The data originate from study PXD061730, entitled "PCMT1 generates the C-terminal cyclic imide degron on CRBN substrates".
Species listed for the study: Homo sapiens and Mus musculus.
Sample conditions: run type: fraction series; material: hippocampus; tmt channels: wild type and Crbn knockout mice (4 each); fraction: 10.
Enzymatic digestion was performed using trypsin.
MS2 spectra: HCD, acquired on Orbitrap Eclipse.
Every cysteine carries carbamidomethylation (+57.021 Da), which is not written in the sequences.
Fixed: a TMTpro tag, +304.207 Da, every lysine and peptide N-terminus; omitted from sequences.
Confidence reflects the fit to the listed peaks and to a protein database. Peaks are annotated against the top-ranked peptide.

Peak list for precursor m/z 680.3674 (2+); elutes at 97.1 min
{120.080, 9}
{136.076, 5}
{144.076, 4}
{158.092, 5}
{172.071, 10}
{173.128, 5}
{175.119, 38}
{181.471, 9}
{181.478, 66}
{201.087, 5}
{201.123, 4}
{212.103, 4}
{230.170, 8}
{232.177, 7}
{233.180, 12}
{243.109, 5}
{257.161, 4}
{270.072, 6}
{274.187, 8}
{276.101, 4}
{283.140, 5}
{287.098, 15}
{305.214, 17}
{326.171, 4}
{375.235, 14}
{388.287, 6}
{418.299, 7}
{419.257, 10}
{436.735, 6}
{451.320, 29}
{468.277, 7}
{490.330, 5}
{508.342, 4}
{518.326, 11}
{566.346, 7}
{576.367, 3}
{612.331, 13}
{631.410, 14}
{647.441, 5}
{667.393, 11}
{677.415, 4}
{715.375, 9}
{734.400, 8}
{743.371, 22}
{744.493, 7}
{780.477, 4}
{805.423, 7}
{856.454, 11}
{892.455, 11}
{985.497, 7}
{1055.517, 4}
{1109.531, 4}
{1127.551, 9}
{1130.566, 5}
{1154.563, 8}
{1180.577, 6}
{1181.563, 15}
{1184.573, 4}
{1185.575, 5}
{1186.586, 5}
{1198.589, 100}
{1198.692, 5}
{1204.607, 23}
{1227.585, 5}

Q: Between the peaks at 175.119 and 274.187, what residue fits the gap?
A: Taking the difference yields 99.068, in agreement with valine (V), residue mass 99.068.

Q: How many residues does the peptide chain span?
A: It contains 9 residues.

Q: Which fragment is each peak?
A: 175.119 (y1+), 274.187 (y2+), 375.235 (y3+), 805.423 (y7+), 892.455 (y8+), 468.277 (b1+), 612.331 (b3+), 743.371 (b4+), 856.454 (b5+), 985.497 (b6+), 158.092 (y1-NH3+), 257.161 (y2-NH3+), 715.375 (a4+), 276.101 (int. SGM), 136.076 (Imm-Y), 305.214 (tag ion)

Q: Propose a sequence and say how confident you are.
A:
#1 YSGMLETVR (99%)

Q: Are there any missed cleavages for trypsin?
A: None present.

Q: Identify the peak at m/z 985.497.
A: The m/z 985.497 peak is b6+, meaning the first 6 residues (YSGMLE), charge 1+.

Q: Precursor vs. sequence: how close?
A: The deviation from the calculated m/z of 680.3667 is +1.0 ppm.